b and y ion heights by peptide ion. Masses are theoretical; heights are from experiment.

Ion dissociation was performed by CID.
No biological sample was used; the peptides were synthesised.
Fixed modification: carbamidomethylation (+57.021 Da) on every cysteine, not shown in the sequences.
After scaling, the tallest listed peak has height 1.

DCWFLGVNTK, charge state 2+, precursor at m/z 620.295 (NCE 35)
248.160; 0.07 (y(2))
276.065; 0.35 (b(2))
316.192; 0.01 (y(6) 2+)
362.203; 0.65 (y(3))
389.727; 0.01 (y(7) 2+)
461.272; 0.15 (y(4))
462.144; 0.33 (b(3))
482.766; 0.04 (y(8) 2+)
518.293; 0.99 (y(5))
562.781; 0.08 (y(9) 2+)
609.213; 0.35 (b(4))
631.377; 0.59 (y(6))
722.297; 0.59 (b(5))
778.446; 0.67 (y(7))
779.318; 0.28 (b(6))
878.387; 0.60 (b(7))
964.525; 1.00 (y(8))
992.429; 0.06 (b(8))
1093.477; 0.06 (b(9))

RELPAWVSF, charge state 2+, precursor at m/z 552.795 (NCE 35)
166.086; 0.09 (y(1))
253.118; 0.59 (y(2))
284.166; 0.01 (b(5) 2+)
286.151; 0.01 (b(2))
352.187; 0.16 (y(3))
377.206; 0.05 (b(6) 2+)
399.235; 0.12 (b(3))
426.740; 0.49 (b(7) 2+)
470.256; 0.68 (b(8) 2+)
496.288; 0.01 (b(4))
538.266; 0.06 (y(4))
567.325; 0.07 (b(5))
609.303; 0.01 (y(5))
706.356; 0.10 (y(6))
753.404; 0.33 (b(6))
819.440; 0.01 (y(7))
852.473; 1.00 (b(7))
939.505; 0.21 (b(8))
948.483; 0.01 (y(8))

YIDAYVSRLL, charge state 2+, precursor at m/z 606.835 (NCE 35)
245.186; 0.20 (y(2))
277.155; 0.23 (b(2))
392.182; 0.19 (b(3))
401.287; 0.23 (y(3))
411.248; 0.01 (y(7) 2+)
463.219; 0.21 (b(4))
484.745; 1.00 (b(8) 2+)
488.319; 0.61 (y(4))
541.287; 0.86 (b(9) 2+)
587.388; 0.71 (y(5))
626.282; 0.23 (b(5))
725.350; 0.28 (b(6))
750.451; 0.47 (y(6))
812.383; 0.10 (b(7))
821.488; 0.15 (y(7))
936.515; 0.79 (y(8))
968.484; 0.63 (b(8))
1049.599; 0.01 (y(9))
1081.568; 0.20 (b(9))